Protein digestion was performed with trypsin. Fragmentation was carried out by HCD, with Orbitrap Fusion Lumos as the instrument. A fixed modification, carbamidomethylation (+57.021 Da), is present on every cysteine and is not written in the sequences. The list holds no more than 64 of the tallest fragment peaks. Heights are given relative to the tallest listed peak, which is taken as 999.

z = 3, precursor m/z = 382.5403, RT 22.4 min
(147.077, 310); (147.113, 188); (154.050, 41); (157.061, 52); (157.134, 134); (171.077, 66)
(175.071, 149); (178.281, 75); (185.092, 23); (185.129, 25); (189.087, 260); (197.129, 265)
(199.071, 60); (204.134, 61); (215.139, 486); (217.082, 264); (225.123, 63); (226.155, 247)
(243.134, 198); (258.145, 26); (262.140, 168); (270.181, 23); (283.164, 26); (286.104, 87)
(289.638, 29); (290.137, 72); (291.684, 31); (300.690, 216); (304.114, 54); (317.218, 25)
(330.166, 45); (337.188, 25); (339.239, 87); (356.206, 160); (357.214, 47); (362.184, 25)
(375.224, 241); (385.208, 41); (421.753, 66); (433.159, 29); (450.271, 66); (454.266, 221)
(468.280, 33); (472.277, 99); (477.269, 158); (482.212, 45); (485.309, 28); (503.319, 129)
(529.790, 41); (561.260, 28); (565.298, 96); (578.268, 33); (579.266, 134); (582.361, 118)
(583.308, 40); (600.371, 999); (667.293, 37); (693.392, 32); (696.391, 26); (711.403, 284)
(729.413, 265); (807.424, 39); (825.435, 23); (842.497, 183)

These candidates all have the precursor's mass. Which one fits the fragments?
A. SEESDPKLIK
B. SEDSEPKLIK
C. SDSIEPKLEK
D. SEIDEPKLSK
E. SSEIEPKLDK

Option E.

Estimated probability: 0.99
Peak annotations: {"147.077": "a2", "147.113": "y1", "157.061": "b2-H2O", "175.071": "b2", "189.087": "SE-CO internal", "199.071": "SE-H2O internal", "215.139": "EI-CO internal", "217.082": "SE internal", "225.123": "EI-H2O internal", "226.155": "PK internal", "243.134": "EI internal", "262.140": "y2", "286.104": "b3-H2O", "291.684": "y5-H2O²⁺", "300.690": "y5²⁺", "304.114": "b3", "330.166": "SEI internal", "339.239": "PKL internal", "356.206": "y6-H2O²⁺", "357.214": "y3-H2O", "375.224": "y3", "421.753": "y7²⁺", "454.266": "PKLD internal", "468.280": "IEPK internal", "477.269": "y8-H2O²⁺", "485.309": "y4-H2O", "503.319": "y4", "529.790": "y9²⁺", "582.361": "y5-H2O", "600.371": "y5", "711.403": "y6-H2O", "729.413": "y6", "842.497": "y7"}